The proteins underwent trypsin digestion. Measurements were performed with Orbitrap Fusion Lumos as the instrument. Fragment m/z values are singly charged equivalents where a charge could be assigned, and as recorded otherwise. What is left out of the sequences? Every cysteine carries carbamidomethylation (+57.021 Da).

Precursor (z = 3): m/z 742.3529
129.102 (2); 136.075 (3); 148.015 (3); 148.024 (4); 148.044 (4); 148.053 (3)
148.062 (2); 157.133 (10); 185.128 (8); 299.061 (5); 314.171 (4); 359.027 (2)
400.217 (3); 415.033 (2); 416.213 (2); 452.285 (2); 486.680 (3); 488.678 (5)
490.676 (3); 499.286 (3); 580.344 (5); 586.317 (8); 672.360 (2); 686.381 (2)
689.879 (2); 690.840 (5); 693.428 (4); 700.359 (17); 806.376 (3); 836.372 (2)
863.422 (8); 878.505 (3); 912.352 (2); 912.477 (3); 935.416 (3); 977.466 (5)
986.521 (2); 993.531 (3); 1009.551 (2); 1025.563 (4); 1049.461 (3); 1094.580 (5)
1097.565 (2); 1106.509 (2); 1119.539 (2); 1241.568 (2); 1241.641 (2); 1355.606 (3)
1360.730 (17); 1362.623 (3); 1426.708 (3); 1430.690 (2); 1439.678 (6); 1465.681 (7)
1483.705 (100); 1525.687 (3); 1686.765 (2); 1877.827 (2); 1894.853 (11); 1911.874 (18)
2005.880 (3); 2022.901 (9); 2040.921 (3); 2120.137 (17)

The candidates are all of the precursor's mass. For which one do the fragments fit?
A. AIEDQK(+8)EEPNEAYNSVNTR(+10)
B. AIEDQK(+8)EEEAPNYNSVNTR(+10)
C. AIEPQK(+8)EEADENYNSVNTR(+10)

C, i.e. AIEPQK(+8)EEADENYNSVNTR(+10). Matches (b and y ions) = 11 for A, 12 for B and 15 for C.

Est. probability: 99%
Interpreted peaks:
136.075  immonium Y
157.133  a2
185.128  b2
314.171  b3
400.217  y3
499.286  y4
586.317  y5
700.359  y6
863.422  y7
977.466  y8
1106.509  y9
1119.539  b10
1362.623  b12
1525.687  b13
1686.765  y14
1894.853  y16-NH3
1911.874  y16
2022.901  b18-H2O
2040.921  b18